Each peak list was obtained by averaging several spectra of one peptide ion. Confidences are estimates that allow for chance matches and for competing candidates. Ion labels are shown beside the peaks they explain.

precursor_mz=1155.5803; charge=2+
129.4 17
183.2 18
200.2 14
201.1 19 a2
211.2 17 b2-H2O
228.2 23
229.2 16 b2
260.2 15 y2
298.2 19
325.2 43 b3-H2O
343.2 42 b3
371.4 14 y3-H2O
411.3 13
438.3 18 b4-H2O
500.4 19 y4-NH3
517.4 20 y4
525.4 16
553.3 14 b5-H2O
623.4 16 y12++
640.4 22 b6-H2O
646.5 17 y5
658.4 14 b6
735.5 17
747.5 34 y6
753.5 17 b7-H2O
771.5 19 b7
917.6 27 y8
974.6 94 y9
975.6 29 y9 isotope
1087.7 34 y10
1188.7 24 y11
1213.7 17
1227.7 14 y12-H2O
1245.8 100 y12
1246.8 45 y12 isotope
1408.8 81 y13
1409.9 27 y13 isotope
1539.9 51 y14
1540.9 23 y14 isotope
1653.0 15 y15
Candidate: EVNLDSLMYGTIGGLTEQELK [near certain]
Modifications: none
Monoisotopic mass: 2309.1461 Da
Intensity explained: 86%
Order not shown by the fragments: E1-V2, L4-S6, G14-L15, Q18-E19, L20-K21

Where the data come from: The sample is from Zea mays. These are HCD spectra. Fragment masses are of low resolution, good to about 0.5 m/z.